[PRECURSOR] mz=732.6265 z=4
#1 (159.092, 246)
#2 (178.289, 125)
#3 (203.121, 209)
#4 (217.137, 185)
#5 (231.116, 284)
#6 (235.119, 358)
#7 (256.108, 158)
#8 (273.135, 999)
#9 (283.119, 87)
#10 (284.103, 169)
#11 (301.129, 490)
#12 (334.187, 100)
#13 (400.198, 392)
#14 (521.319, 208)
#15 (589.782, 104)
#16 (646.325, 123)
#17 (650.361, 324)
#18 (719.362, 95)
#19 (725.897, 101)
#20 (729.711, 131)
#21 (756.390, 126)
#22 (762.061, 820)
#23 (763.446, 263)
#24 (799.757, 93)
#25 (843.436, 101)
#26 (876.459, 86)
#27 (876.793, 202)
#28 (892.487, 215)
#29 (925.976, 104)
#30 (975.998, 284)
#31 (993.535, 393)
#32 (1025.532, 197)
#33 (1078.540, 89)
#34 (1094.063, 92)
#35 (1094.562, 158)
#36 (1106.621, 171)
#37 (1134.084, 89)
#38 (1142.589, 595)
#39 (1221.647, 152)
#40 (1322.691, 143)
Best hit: NWVMIPHVTHFDKTDITELEAFRK
Estimated confidence: 0.99
Monoisotopic mass: 2926.4800 Da | Precursor error: -1.1 ppm | Matched intensity: 90% | Bonds covered: 17 of 23 | Source protein: Dihydrolipoyllysine-residue acetyltransferase component of pyruvate dehydrogenase complex (aceF, P06959) | Position in protein: 419-442 | Taxon: Escherichia coli | Neutral mass: 2926.477 Da
Ions assigned: 521.319: y4 | 650.361: y5 | 763.446: y6 | 892.487: y7 | 993.535: y8 | 1106.621: y9 | 1221.647: y10 | 1322.691: y11 | 725.897: y12²⁺ | 975.998: y16²⁺ | 1025.532: y17²⁺ | 1094.063: y18²⁺ | 729.711: y18³⁺ | 1142.589: y19²⁺ | 762.061: y19³⁺ | 799.757: y20³⁺ | 843.436: y21³⁺ | 876.459: y22³⁺ | 301.129: b2 | 400.198: b3 | 1078.540: b9 | 1134.084: y19-NH3²⁺ | 283.119: b2-H2O | 284.103: b2-NH3 | 273.135: a2 | 203.121: VM-CO internal | 231.116: VM internal | 235.119: PH internal | 334.187: PHV internal | 719.362: PHVTHF internal | 159.092: imm. W | 876.793: y22³⁺ isotope | 1094.562: y18²⁺ isotope

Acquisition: Species sampled: Escherichia coli. The digest was prepared with trypsin. What were the spectra measured on? Orbitrap Fusion Lumos.